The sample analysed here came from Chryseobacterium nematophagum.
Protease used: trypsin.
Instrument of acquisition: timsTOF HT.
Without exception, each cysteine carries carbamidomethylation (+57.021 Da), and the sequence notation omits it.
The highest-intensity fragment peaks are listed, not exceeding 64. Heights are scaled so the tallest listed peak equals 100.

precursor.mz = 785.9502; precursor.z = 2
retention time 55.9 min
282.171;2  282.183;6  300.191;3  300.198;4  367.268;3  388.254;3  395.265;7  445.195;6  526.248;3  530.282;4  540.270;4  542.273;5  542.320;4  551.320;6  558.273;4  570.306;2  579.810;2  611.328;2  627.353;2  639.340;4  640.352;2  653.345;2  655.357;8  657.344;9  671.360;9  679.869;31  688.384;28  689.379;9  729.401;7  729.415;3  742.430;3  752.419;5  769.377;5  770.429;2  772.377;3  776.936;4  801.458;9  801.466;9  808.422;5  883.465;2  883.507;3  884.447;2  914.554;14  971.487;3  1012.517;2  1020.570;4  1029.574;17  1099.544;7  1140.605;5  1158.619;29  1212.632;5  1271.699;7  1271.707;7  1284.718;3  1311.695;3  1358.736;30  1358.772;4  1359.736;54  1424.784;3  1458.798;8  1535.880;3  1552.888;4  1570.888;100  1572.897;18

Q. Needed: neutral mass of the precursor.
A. 1569.886 Da = 2 × (m/z − 1.00728).

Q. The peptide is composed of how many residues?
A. The peptide has 13 residues.

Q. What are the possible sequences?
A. IVSIEDLIHYQLK - 99%

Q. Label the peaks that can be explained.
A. 388.254: y3, 551.320: y4, 688.384: y5, 801.458: y6, 914.554: y7, 1029.574: y8, 1158.619: y9, 579.810: y9^2, 1271.699: y10, 1358.736: y11, 679.869: y11^2, 729.401: y12^2, 300.191: b3, 542.320: b5, 657.344: b6, 770.429: b7, 883.507: b8, 1020.570: b9, 1311.695: b11, 1424.784: b12, 671.360: y5-17, 1140.605: y9-18, 627.353: y10-18^2, 282.183: b3-18, 395.265: b4-18, 639.340: b6-18, 752.419: b7-18, 742.430: a7, 776.936: p-18^2, 1570.888: p, 445.195: internal-SIED, 542.273: internal-IHYQ

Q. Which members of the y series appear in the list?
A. y3, y4, y5, y6, y7, y8, y9, y10, y11 and y12.

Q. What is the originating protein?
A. 3,4-dihydroxy-2-butanone 4-phosphate synthase (ribB, A0A3M7TIF2), residues 193 to 205.

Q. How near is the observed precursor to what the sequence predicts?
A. The m/z calculates to 785.9456, so the error is +5.9 ppm.